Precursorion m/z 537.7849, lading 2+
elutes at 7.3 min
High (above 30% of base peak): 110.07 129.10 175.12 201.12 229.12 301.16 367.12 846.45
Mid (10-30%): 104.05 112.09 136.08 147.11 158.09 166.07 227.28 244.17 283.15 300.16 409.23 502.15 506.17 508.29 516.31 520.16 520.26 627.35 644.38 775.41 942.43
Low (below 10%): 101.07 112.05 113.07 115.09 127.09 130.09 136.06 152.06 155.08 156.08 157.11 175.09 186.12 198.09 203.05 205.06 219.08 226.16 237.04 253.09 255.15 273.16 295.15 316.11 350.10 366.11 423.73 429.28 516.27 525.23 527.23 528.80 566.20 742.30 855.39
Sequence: DIAMQSGKPK - confident
Mods: none
Calculated monoisotopic mass: 1073.5539 Da
Intensity explained: 40%
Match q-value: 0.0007
Measured neutral mass: 1073.555 Da
Cleavage: one end was not made by the enzyme
Assigned peaks: {"immonium Q": 101.07, "immonium M": 104.05, "y1-H2O": 129.10, "y1-NH3": 130.09, "y1": 147.11, "a2": 201.12, "y2-H2O": 226.16, "b2": 229.12, "y2": 244.17, "internal-SGK-H2O": 255.15, "internal-SGK": 273.16, "b3": 300.16, "y8 2+": 423.73, "y4": 429.28, "y5": 516.31, "y6-NH3": 627.35, "y6": 644.38, "y7": 775.41, "y8": 846.45}

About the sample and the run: The digest was prepared with trypsin. Fragmentation type: HCD.